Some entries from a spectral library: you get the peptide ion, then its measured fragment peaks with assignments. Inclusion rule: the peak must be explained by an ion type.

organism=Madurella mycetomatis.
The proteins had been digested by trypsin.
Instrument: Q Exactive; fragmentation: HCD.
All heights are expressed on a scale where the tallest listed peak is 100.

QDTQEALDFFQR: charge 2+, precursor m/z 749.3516
158.092	4	y1-NH3
175.119	29	y1
199.071	5	internal DT-H2O
212.103	8	internal TQ-H2O
216.098	7	a2
217.082	5	internal DT
226.082	24	b2-H2O
227.066	20	b2-NH3
229.118	3	internal LD
230.113	17	internal TQ
235.108	4	internal DF-CO
240.097	4	internal QE-H2O
244.093	19	b2
258.108	10	internal QE
263.102	5	internal DF
267.149	4	internal FF-CO
276.134	7	internal FQ
286.150	18	y2-NH3
295.144	4	internal FF
300.155	9	internal ALD
303.177	18	y2
311.134	3	internal QEA-H2O
327.129	35	b3-H2O
328.111	17	b3-NH3
329.146	5	internal QEA
345.140	13	b3
359.156	5	internal TQE
376.187	5	internal LDF
410.169	3	internal DFF
429.196	3	internal EALD
430.195	3	internal TQEA
433.219	11	y3-NH3
447.221	3	internal ALDF
450.246	16	y3
455.187	9	b4-H2O
456.172	11	b4-NH3
580.289	8	y4-NH3
584.232	8	b5-H2O
585.216	11	b5-NH3
597.314	100	y4
655.267	4	b6-H2O
656.252	3	b6-NH3
695.313	6	y5-NH3
712.341	49	y5
740.348	8	precursor-H2O++
740.850	8	precursor-H2O++ isotope
825.424	42	y6
879.441	3	y7-NH3
883.382	5	b8-H2O
896.461	75	y7
1007.497	9	y8-H2O
1025.505	47	y8
1135.549	3	y9-H2O
1136.539	18	y9-NH3
1153.566	13	y9
1254.606	24	y10
1369.647	6	y11
Match confidence: 0.99

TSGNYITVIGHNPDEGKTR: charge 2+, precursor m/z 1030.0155
175.119	22	y1
259.105	15	internal SGN
360.151	16	b4
422.171	12	internal SGNY
461.285	23	y4
495.217	18	a5
506.189	16	b5-NH3
523.213	15	b5
590.326	74	y5
618.288	15	b6-H2O
802.405	62	y7
916.451	34	y8
1053.509	20	y9
1110.528	100	y10
1223.615	74	y11
1322.685	25	y12
1423.724	81	y13
1536.828	24	y14
Match confidence: 0.99

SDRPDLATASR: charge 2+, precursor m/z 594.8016
145.096	2	internal AT-CO
155.082	3	internal AT-H2O
157.108	6	y1-H2O
158.093	22	y1-NH3
159.075	3	internal AS
173.091	3	internal AT
175.072	8	a2
175.119	45	y1
185.091	4	internal PD-CO
203.066	16	b2
213.087	19	internal PD
245.124	27	y2-NH3
262.148	6	y2
326.172	11	internal PDL
331.171	12	a3
333.188	4	y3
342.139	10	b3-NH3
359.167	32	b3
369.188	12	b7-H2O++
378.184	5	b7++
397.210	5	internal PDLA
415.724	7	y8++
434.236	15	y4
485.258	17	y9-NH3++
493.772	46	y9++
505.273	21	y5
551.283	4	y10++
571.248	62	b5
585.800	13	precursor-H2O++
586.295	16	precursor-NH3++
618.358	84	y6
684.327	20	b6
716.362	7	y7-NH3
727.376	4	a7
733.381	14	y7
755.377	23	b7
812.415	14	y8-H2O
830.436	100	y8
838.406	7	b8-H2O
856.422	16	b8
986.495	8	a10
1014.475	9	b10
Match confidence: 0.99